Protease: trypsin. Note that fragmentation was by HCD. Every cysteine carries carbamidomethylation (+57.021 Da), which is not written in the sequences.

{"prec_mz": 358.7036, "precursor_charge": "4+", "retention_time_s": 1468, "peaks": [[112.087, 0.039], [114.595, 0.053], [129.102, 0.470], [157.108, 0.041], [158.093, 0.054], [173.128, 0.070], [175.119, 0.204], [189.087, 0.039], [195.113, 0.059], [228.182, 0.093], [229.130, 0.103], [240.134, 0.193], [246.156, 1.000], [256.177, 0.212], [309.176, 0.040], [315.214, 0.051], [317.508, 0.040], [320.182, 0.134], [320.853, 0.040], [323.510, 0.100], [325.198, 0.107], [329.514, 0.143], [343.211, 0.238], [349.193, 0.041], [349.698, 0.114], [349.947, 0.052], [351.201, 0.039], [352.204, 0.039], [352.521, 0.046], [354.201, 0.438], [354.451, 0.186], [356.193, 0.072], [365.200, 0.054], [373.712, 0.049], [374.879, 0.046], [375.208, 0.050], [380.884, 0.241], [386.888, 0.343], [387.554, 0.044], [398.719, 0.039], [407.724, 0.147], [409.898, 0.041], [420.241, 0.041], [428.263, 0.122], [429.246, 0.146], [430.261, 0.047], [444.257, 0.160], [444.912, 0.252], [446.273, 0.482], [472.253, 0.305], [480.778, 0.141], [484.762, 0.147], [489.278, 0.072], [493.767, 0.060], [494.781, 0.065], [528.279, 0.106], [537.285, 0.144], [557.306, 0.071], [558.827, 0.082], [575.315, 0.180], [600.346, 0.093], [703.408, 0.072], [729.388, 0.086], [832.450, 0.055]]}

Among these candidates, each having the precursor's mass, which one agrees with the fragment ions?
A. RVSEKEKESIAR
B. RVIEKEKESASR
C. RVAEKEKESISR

Select A (RVSEKEKESIAR).

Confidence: high
Fragment annotation:
ion	m/z
y2	246.156
y4	446.273
p-18^4	354.201
b4	472.253
b3	343.211
b2	256.177
y1	175.119
p-17^4	354.451
y5	575.315
a4	444.257
y7-18^2	407.724
b8-18^2	484.762
b7^2	429.246
b9^2	537.285
b8^3	329.514
y8^2	480.778
y4-18	428.263
b3-18	325.198
b9-18^2	528.279
y2-17	229.130
b5	600.346
a2	228.182
b6	729.388
y6	703.408
b6-18^2	356.193
y5-18	557.306
b8^2	493.767
y7	832.450
b6^2	365.200
y1-17	158.093
a3	315.214
y1-18	157.108
b7-18^2	420.241
y8^3	320.853
imm(R-17)	112.087